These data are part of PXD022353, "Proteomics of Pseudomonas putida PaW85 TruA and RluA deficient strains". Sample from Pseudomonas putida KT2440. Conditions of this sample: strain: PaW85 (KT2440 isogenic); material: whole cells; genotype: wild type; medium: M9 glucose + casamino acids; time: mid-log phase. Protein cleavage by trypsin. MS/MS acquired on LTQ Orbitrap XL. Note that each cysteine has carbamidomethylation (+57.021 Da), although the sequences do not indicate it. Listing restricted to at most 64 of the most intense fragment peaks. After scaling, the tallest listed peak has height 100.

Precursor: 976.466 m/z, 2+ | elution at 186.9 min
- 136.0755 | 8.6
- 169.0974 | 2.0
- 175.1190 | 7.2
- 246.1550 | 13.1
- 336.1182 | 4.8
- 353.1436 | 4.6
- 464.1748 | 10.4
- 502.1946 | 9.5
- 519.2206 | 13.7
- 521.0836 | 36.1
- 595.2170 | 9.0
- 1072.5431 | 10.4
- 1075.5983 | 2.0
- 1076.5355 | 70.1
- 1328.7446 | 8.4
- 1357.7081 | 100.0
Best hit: YGDQMPALPVLQYDDAR 0.90
Modifications: none | Molecular formula: C86H130N22O28S | Theoretical neutral mass: 1950.9146 Da | Explained intensity: 73% | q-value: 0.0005 | Species: Pseudomonas putida | Residues the ladder does not order: Y1-D3, P6-L8, P9-D15
Peak annotations:
imm(Y): 136.0755
internal PA: 169.0974
y1: 175.1190
y2: 246.1550
b3: 336.1182
b4: 464.1748
b5: 595.2170
y9: 1076.5355
y12: 1357.7081